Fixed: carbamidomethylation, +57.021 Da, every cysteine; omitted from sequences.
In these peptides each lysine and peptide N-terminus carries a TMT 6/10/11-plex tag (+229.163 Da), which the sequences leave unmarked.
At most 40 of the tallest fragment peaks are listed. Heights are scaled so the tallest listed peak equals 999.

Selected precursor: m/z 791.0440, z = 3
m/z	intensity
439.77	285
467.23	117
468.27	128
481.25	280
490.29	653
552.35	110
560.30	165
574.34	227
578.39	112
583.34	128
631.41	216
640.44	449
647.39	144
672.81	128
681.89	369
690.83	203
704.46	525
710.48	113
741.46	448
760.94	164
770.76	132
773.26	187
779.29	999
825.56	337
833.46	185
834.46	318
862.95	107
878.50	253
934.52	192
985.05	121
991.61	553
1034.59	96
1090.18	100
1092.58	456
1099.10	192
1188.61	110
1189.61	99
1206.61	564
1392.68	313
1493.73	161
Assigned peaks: 439.77: b6++, 490.29: b7++, 560.30: b4-H2O, 578.39: b4, 583.34: b8++, 631.41: b9-H2O++, 640.44: b9++, 647.39: y5, 681.89: b10-H2O++, 690.83: b10++, 704.46: y6, 710.48: b11-H2O++, 741.46: b5, 760.94: b12-H2O++, 825.56: b13-H2O++, 833.46: y7, 834.46: b13++, 862.95: b14++, 878.50: b6, 934.52: y8, 991.61: y9, 1034.59: b17++, 1090.18: b18-H2O++, 1092.58: y10, 1099.10: b18++, 1188.61: y11-H2O, 1189.61: y11-H2O isotope, 1206.61: y11, 1392.68: y12, 1493.73: y13
Rank 1: SSSSYHTWNTGTEGPFVER - 0.99
Calculated monoisotopic mass: 2370.1079 Da | Precursor mass error: +0.9 ppm | Cleavages seen: 13 of 18 | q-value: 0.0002 | Source protein: Gem-associated protein 5 (GEMIN5, Q8TEQ6) | Location: 1141-1159

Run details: The sample material stems from Homo sapiens. The sample: run type: fraction series; strain: Jurkat; material: cells; health: T-cell acute lymphoblastic leukemia cell line; time: 4 hours; tmt channels: vehicle (DMSO) x3, ALV1 1 µM, ALV2 1 µM; fraction: 23. Protease: trypsin. Precursors were fragmented using CID; instrument: Orbitrap Fusion Lumos. Fragment tolerance: 0.5 m/z.